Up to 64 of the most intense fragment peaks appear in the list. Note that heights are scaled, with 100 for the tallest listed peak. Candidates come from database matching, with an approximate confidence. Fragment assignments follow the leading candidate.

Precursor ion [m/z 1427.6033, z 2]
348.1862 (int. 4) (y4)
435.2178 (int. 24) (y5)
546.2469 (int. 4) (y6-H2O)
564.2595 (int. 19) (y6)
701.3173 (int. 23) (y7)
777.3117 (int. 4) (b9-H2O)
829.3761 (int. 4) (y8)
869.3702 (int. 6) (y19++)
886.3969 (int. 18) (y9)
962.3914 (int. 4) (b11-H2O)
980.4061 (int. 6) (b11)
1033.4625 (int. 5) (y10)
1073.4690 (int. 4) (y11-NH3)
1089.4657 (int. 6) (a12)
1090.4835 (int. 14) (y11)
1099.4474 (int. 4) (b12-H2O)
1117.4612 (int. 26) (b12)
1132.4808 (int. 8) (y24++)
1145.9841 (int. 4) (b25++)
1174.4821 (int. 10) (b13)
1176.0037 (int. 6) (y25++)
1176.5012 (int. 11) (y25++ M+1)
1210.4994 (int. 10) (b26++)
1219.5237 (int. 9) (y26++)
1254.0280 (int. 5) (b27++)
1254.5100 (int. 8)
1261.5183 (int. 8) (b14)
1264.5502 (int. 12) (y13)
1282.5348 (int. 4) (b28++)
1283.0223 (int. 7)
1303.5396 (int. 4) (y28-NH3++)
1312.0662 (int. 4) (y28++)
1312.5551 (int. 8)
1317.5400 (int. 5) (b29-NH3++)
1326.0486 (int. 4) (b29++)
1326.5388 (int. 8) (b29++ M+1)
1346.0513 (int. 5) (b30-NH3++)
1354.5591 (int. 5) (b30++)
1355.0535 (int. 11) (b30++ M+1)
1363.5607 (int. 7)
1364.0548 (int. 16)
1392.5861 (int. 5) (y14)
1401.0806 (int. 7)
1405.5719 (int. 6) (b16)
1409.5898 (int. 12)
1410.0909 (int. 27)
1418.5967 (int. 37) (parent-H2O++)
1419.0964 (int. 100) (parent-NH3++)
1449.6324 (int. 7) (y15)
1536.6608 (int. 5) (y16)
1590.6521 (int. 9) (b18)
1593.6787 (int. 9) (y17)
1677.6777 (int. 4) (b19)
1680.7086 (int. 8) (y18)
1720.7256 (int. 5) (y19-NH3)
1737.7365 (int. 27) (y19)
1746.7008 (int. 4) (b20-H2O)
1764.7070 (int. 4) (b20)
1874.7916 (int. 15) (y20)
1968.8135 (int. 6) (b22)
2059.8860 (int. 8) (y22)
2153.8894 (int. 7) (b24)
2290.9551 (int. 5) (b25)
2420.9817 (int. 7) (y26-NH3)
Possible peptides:
* SGSGQSSGFGQHGSGSGQSSGFGQHESGSGK [firm, 99%]

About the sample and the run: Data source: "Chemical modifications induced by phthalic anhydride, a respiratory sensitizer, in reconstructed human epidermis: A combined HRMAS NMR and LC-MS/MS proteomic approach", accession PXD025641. Organism(s): Homo sapiens. Recorded for this sample: material: reconstructed human epidermis. Proteolysis: trypsin. MS used: Q Exactive HF.